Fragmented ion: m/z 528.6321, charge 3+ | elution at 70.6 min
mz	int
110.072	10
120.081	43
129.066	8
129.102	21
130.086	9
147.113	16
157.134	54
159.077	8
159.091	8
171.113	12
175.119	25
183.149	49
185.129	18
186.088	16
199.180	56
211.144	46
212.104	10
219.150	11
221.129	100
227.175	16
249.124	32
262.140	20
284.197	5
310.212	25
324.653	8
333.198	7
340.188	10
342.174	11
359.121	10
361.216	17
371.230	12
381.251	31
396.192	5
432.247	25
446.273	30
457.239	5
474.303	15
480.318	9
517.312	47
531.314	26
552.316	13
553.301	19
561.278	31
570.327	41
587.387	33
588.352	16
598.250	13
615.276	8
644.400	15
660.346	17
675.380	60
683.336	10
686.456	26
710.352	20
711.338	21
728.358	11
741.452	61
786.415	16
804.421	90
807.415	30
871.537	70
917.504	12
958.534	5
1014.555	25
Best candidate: IIGATNPLESAAGTIR
Match confidence: confident
Monoisotopic mass: 1582.8679 Da; Mass error: +4.2 ppm; Explained intensity: 31%; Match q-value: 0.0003; Order not fixed by the main ion series: A4-N6, G13-I15
Peaks accounted for:
- y(1), 175.119
- a(2), 199.180
- b(2), 227.175
- b(3), 284.197
- int. PLE, 340.188
- y(4), 446.273
- y(5), 517.312
- b(6)-H2O, 552.316
- b(6)-NH3, 553.301
- b(6), 570.327
- y(6), 588.352
- y(7), 675.380
- y(8)-H2O, 786.415
- y(8), 804.421
- y(9), 917.504
- y(10), 1014.555

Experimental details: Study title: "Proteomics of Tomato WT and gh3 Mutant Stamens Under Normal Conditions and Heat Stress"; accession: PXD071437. This sample is of Solanum lycopersicum origin. Digestion was done with trypsin. The spectra were recorded on Q Exactive.